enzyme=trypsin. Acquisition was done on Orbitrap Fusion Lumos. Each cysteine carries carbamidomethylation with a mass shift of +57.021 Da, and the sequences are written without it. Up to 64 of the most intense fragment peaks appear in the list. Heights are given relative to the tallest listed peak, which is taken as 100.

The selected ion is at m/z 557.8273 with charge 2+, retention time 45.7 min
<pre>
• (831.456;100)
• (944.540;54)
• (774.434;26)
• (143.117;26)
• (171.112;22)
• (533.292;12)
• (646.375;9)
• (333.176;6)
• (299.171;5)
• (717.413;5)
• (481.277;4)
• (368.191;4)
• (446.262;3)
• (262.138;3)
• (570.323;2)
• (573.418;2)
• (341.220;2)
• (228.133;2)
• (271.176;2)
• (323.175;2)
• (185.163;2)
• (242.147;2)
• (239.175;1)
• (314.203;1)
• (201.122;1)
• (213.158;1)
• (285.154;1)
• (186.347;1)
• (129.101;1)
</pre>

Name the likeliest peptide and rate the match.
AVIGGAISLADK (confidence 0.99)

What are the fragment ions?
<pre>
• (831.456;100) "y9"
• (944.540;54) "y10"
• (774.434;26) "y8"
• (143.117;26) "a2"
• (171.112;22) "b2"
• (533.292;12) "y5"
• (646.375;9) "y6"
• (333.176;6) "y3"
• (299.171;5) "int(IGGA)"
• (717.413;5) "y7"
• (481.277;4) "none"
• (368.191;4) "none"
• (446.262;3) "y4"
• (262.138;3) "y2"
• (570.323;2) "none"
• (573.418;2) "none"
• (341.220;2) "b4"
• (228.133;2) "int(IGG)"
• (271.176;2) "none"
• (323.175;2) "none"
• (185.163;2) "int(VI-CO)"
• (242.147;2) "none"
• (239.175;1) "none"
• (314.203;1) "none"
• (201.122;1) "int(IS)"
• (213.158;1) "int(VI)"
• (285.154;1) "none"
• (186.347;1) "none"
• (129.101;1) "y1-H2O"
</pre>

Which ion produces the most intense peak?
For m/z 831.456, the assignment is y9: the last 9 residues (GGAISLADK), charge 1+.

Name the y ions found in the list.
y2, y3, y4, y5, y6, y7, y8, y9 and y10.

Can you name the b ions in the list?
b2 and b4.

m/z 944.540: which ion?
Ion: y10. m/z: 944.540. Corresponds to the last 10 residues (IGGAISLADK), charge 1+.